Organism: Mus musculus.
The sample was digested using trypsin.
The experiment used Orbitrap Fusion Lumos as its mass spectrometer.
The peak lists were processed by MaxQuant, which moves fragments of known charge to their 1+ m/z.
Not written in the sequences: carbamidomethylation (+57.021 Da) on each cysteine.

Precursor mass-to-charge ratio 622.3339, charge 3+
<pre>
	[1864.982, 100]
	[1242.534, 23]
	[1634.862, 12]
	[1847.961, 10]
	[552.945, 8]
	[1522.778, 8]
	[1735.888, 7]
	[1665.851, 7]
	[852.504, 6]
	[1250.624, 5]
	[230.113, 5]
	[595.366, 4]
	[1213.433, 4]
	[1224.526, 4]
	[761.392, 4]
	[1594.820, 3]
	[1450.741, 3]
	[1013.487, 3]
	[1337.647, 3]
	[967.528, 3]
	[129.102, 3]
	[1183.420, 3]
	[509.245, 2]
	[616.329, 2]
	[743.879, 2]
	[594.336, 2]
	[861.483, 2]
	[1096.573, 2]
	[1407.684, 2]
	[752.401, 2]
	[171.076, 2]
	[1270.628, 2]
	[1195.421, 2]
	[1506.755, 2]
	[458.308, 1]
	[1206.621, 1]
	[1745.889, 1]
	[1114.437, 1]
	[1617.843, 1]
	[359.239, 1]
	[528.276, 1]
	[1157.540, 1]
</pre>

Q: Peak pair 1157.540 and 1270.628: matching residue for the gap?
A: Between the peaks lies a gap of 113.088, matching leucine or isoleucine (L/I), for which the residue mass is 113.084.

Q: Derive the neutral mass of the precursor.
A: That works out to 1863.980 Da: (m/z − 1.00728) × 3.

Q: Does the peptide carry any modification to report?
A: Nope.

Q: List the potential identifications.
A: KAAAGELQEDSGLHVLAR (0.99)

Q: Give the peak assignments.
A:
ion	m/z
y3	359.24
y4	458.31
b6	528.28
y5	595.37
prec-H2O+++	616.33
y8	852.50
y9	967.53
b10	1013.49
y10	1096.57
b12	1157.54
y11-H2O	1206.62
b13	1270.63
b14	1407.68
b15	1506.76
y15	1594.82
y16	1665.85
prec	1864.98

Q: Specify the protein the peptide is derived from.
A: EF hand domain containing 2 (Efhd2, Q8C845), residues 159 to 176.

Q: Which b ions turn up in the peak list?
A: b6, b10, b12, b13, b14 and b15.

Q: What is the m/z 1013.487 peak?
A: The m/z 1013.487 peak is b10, meaning the first 10 residues (KAAAGELQED), charge 1+.

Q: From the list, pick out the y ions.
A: y3, y4, y5, y8, y9, y10, y15 and y16.